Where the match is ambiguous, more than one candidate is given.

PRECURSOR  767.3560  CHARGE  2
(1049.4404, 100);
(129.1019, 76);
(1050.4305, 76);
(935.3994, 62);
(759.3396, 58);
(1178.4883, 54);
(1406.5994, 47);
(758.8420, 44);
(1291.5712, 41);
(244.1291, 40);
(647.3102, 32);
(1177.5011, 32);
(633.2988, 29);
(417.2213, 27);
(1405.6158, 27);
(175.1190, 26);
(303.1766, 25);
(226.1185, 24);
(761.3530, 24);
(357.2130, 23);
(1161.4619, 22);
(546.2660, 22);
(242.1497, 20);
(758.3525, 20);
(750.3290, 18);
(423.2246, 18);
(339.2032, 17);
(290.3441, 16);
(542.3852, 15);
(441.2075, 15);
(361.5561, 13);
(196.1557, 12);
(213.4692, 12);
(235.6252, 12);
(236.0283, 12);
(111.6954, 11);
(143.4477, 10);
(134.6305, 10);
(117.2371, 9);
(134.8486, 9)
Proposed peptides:
- KDLQNC[Propionamide]QSENQR: 0.90
Modified residues: propionamide on C6
Calculated mass: 1532.7002 Da
Precursor error: -1.8 ppm
Observed mass: 1532.697 Da
Matched peaks:
(1049.4404, 100) (y8);
(129.1019, 76) (?);
(1050.4305, 76) (?);
(935.3994, 62) (y7);
(759.3396, 58) (precursor-NH3^2+ iso1);
(1178.4883, 54) (?);
(1406.5994, 47) (?);
(758.8420, 44) (precursor-NH3^2+);
(1291.5712, 41) (?);
(244.1291, 40) (b2);
(647.3102, 32) (?);
(1177.5011, 32) (y9);
(633.2988, 29) (y5);
(417.2213, 27) (y3);
(1405.6158, 27) (y11);
(175.1190, 26) (y1);
(303.1766, 25) (y2);
(226.1185, 24) (b2-H2O);
(761.3530, 24) (y6);
(357.2130, 23) (b3);
(1161.4619, 22) (?);
(546.2660, 22) (y4);
(242.1497, 20) (int. LQ);
(758.3525, 20) (precursor-H2O^2+);
(750.3290, 18) (?);
(423.2246, 18) (?);
(339.2032, 17) (b3-H2O);
(290.3441, 16) (?);
(542.3852, 15) (?);
(441.2075, 15) (?);
(361.5561, 13) (?);
(196.1557, 12) (?);
(213.4692, 12) (?);
(235.6252, 12) (?);
(236.0283, 12) (?);
(111.6954, 11) (?);
(143.4477, 10) (?);
(134.6305, 10) (?);
(117.2371, 9) (?);
(134.8486, 9) (?)

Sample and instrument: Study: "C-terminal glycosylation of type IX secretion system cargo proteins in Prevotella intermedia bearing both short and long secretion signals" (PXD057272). The biological material was derived from Prevotella intermedia ATCC 25611 = DSM 20706. The sample: strain: ATCC 25611; medium: brain-heart infusion and tryptic soy broth with hemin, vitamin K and cysteine; time: 24 h growth. The proteins had been digested by trypsin. The mass spectrometer used for acquisition was Orbitrap Fusion Lumos.